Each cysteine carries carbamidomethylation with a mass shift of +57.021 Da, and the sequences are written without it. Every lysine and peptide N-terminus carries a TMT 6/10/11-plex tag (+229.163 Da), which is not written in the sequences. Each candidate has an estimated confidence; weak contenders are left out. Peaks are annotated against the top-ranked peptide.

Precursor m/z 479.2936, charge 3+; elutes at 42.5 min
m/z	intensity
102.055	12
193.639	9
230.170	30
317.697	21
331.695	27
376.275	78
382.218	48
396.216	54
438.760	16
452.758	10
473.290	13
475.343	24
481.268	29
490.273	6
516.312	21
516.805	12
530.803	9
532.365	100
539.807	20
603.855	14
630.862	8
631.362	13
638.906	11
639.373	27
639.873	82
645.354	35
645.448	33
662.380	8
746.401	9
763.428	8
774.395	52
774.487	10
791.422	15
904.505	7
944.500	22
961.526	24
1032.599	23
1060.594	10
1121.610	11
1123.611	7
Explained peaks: 102.055 [imm. E] | 193.639 [b1^2] | 230.170 [tag ion] | 331.695 [b3^2] | 376.275 [y1] | 396.216 [b4^2] | 452.758 [b5^2] | 473.290 [parent-18^3] | 475.343 [y2] | 481.268 [b6^2] | 516.312 [b2-17] | 516.805 [y7-18^2] | 530.803 [b7^2] | 532.365 [y3] | 645.354 [b3-17] | 645.448 [y4] | 662.380 [b3] | 763.428 [a4] | 774.395 [b4-17] | 774.487 [y5] | 791.422 [b4] | 904.505 [b5] | 944.500 [b6-17] | 961.526 [b6] | 1032.599 [y7-18] | 1060.594 [b7]
Suggested sequence: RFEELGVK - 0.99
PTMs: only the fixed ones; Elemental formula: C60[13C]8H112N14[15N]2O17; Monoisotopic mass: 1434.8600 Da; Precursor error: -0.7 ppm; Bond coverage: 6 of 7; Observed mass: 1434.859 Da; Order not fixed by the main ion series: F2-E3

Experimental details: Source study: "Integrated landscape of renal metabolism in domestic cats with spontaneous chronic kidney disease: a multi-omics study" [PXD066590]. Species: Felis catus. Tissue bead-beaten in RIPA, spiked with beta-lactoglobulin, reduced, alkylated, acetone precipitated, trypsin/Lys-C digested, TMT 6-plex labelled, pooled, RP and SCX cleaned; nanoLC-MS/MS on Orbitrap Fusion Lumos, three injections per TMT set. Experimental condition: material: kidney medulla. The digesting enzyme was trypsin. Mass spectrometer used: Orbitrap Fusion Lumos.